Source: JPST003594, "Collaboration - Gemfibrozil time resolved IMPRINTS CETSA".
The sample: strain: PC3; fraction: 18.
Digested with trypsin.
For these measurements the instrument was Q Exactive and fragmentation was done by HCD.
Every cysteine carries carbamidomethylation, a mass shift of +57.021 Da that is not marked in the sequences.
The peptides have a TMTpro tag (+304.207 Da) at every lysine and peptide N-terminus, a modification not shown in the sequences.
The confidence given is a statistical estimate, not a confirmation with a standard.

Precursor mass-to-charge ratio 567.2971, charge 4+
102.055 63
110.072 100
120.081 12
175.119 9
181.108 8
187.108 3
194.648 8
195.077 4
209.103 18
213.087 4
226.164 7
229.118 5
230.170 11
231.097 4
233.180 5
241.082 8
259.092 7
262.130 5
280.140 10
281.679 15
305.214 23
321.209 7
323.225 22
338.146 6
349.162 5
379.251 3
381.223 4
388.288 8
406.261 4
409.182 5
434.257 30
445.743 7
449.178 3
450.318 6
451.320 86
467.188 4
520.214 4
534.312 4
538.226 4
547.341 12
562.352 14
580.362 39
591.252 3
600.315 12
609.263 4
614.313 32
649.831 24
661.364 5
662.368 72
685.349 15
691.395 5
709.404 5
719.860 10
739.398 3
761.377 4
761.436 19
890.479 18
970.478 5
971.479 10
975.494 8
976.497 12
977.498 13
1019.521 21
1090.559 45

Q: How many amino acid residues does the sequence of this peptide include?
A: 15 amino acid residues.

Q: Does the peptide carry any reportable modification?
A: No, none.

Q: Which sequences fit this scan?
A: ELDVEEAHAASTEEK [99%]

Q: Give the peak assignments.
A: {"451.32": "y_1", "226.16": "y_1++", "580.36": "y_2", "709.40": "y_3", "434.26": "b_1", "547.34": "b_2", "662.37": "b_3", "761.44": "b_4", "890.48": "b_5", "1019.52": "b_6", "1090.56": "b_7", "614.31": "b_8++", "649.83": "b_9++", "685.35": "b_10++", "562.35": "y_2-H2O", "281.68": "y_2-H2O++", "691.40": "y_3-H2O", "719.86": "b_11-H2O++", "406.26": "a_1", "181.11": "internal AH-CO", "209.10": "internal AH", "213.09": "internal TE-H2O", "229.12": "internal LD", "231.10": "internal TE", "241.08": "internal EE-H2O", "259.09": "internal EE", "280.14": "internal AHA", "338.15": "internal EAH", "409.18": "internal EAHA", "467.19": "internal EEAH", "102.06": "imm. E", "110.07": "imm. H", "305.21": "tag ion"}

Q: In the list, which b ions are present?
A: b1, b2, b3, b4, b5, b6, b7, b8, b9 and b10.